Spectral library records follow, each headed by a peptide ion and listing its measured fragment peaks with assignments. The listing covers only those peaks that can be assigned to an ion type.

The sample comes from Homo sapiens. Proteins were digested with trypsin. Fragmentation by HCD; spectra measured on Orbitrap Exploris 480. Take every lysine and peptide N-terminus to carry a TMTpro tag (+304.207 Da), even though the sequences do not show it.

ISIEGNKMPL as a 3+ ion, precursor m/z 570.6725
918.521	76 = b6
804.482	57 = b5
747.459	128 = b4
675.915	64 = b7^2+
618.415	149 = b3
600.406	62 = b3-H2O
594.344	107 = y8-H2O^2+
590.418	66 = a3
505.331	319 = b2
487.321	107 = b2-H2O
418.299	498 = b1
390.304	173 = a1
360.196	46 = y3
305.215	999 = cleaved tag
229.155	860 = y2
Match confidence: almost certain, 99%

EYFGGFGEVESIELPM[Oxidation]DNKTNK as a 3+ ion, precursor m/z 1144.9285
1748.845	222 = b13
1507.878	344 = y8-CH4SO
1506.701	150 = b11
1488.697	158 = b11-H2O
1478.719	172 = a11
1419.676	211 = b10
1290.634	327 = b9
1212.758	179 = y5
1191.563	761 = b8
1163.568	149 = a8
1062.521	193 = b7
1005.499	551 = b6
858.429	869 = b5
801.411	387 = b4
744.388	614 = b3
716.394	225 = a3
666.411	304 = y3
606.880	266 = y5^2+
597.320	549 = b2
569.326	138 = a2
565.363	278 = y2
451.319	475 = y1
434.257	999 = b1
406.263	228 = a1
305.215	390 = cleaved tag
201.124	199 = internal-SI
187.072	340 = internal-GE
173.128	120 = internal-SI-CO
136.076	216 = Y immonium
120.081	547 = F immonium
Match confidence: almost certain, 99%

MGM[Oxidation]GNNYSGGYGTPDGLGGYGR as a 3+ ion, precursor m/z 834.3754
1413.642	87 = y15
1326.615	38 = y14
1088.474	35 = b7
1049.498	164 = y11
1031.490	60 = y11-H2O
1024.487	42 = b7-CH4SO
925.423	144 = b6
891.432	443 = y9
874.411	71 = y9-NH3
861.423	107 = b6-CH4SO
811.377	79 = b5
794.381	105 = y8
747.378	65 = b5-CH4SO
697.333	75 = b4
679.352	751 = y7
662.322	38 = y7-NH3
640.313	211 = b3
633.335	57 = b4-CH4SO
576.312	64 = b3-CH4SO
509.246	214 = y5
493.276	259 = b2
492.221	38 = y5-NH3
452.224	50 = y4
436.254	256 = b1
408.260	67 = a1
305.215	285 = cleaved tag
278.113	100 = internal-NY
270.109	111 = internal-PDG
250.119	89 = internal-NY-CO
232.140	55 = y2
221.092	73 = internal-GY
213.087	112 = internal-PD
193.098	65 = internal-GY-CO
185.092	49 = internal-PD-CO
175.119	281 = y1
172.072	57 = internal-GN
159.077	46 = internal-GT
158.093	112 = y1-NH3
136.076	999 = Y immonium
112.087	73 = R-NH3 immonium
Match confidence: almost certain, 99%